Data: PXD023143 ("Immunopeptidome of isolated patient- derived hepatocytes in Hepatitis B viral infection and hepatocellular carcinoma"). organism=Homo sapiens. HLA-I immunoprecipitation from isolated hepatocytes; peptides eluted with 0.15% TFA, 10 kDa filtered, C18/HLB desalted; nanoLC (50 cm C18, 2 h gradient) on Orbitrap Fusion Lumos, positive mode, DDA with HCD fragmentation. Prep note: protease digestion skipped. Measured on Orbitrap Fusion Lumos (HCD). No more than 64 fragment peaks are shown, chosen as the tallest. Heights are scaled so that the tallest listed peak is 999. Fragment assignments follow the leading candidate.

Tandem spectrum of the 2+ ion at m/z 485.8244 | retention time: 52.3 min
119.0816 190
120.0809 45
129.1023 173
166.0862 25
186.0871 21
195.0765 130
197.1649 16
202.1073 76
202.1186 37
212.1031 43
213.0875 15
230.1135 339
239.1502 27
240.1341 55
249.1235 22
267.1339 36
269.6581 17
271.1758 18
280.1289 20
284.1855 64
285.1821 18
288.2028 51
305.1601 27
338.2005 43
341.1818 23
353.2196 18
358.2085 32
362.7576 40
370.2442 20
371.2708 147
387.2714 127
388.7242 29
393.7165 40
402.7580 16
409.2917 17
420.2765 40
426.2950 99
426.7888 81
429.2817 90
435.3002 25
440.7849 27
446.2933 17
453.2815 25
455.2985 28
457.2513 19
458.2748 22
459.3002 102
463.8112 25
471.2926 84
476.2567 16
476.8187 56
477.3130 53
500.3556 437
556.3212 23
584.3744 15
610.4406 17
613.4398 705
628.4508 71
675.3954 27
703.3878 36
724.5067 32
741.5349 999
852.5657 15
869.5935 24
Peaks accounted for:
202.1186 a2
212.1031 b2-H2O
213.0875 b2-NH3
230.1135 b2
271.1758 y2-NH3
288.2028 y2
341.1818 b3-NH3
358.2085 b3
362.7576 y6-NH3++
370.2442 y3-NH3
371.2708 y6++
387.2714 y3
420.2765 b7++
426.7888 y7-NH3++
435.3002 y7++
453.2815 b4-H2O
471.2926 b4
476.8187 parent-H2O++
477.3130 parent-NH3++
500.3556 y4
584.3744 b5
613.4398 y5
724.5067 y6-NH3
741.5349 y6
852.5657 y7-NH3
869.5935 y7
Suggested sequence: TQKLLVRL
Match confidence: 0.99
Mods: none | Molecular formula: C44H83N13O11 | Calculated mass: 969.6335 Da | Protein match: Phenazine biosynthesis-like domain-containing protein (PBLD, P30039) | Residues: 158-165 | Observed mass: 969.634 Da